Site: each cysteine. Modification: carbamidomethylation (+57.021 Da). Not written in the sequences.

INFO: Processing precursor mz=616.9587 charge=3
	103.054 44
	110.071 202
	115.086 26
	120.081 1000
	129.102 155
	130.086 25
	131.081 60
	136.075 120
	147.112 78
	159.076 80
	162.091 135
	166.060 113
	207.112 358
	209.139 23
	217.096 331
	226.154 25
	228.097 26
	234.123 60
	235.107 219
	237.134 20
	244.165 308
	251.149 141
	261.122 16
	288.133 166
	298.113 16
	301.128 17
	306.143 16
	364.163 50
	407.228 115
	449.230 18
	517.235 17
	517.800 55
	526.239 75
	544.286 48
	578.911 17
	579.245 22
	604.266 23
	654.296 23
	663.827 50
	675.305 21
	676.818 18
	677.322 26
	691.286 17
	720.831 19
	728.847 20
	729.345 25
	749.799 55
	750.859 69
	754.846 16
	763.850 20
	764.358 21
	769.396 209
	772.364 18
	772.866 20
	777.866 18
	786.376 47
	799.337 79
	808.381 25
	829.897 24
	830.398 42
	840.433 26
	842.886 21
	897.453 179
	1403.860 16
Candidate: FSASSGGGGSR[+0.9840]GAPQHYPK - 0.98
Mods: citrullination on R11; Molecular formula: C79H117N25O27; Monoisotopic mass: 1847.8551 Da; Share of listed intensity explained: 75%; Source protein: Eukaryotic translation initiation factor 4 gamma 2 (EIF4G2, P78344); Species: Homo sapiens
Ions assigned:
mz,ion
110.071,H immonium
120.081,F immonium
129.102,y1-H2O
130.086,y1-NH3
131.081,int. SA-CO
136.075,Y immonium
147.112,y1
159.076,int. SA
207.112,a2
217.096,b2-H2O
226.154,y2-H2O
235.107,b2
244.165,y2
261.122,int. YP
288.133,b3-H2O
301.128,int. HY
306.143,b3
407.228,y3
449.230,y8 2+
526.239,int. PQHY
544.286,y4
676.818,y14-NH3 2+
677.322,y14-NH3 2+ isotope
728.847,y15 2+
729.345,y15 2+ isotope
763.850,y16-NH3 2+
764.358,y16-NH3 2+ isotope
769.396,y6
772.364,y16 2+
772.866,y16 2+ isotope
840.433,y7
897.453,y8

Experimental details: The sample was obtained from Homo sapiens. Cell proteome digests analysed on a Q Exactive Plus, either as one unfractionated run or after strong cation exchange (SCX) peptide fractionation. The sample: method: strong cation exchange fractionation; extract: strong cation exchange peptide fraction; fraction: SCX fraction X. Proteins were subjected to digestion with trypsin. Fragmentation method: HCD.